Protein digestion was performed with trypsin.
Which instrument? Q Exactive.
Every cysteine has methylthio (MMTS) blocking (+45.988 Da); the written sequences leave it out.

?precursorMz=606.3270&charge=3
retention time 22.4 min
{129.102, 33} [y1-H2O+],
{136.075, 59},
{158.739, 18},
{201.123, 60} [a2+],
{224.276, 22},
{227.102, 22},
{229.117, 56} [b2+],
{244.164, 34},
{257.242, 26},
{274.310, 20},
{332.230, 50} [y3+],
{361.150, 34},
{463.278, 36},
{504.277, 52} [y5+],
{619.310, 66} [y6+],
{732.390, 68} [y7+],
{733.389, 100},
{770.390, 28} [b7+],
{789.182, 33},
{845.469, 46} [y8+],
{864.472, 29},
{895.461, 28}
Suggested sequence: VEIGKENTTIIDGN[+0.9840]GKK
How sure: 90%
Mods: deamidation on N14; Formula: C77H133N21O29; Theoretical neutral mass: 1815.9578 Da; Precursor mass error: +0.7 ppm; Explained intensity: 50%; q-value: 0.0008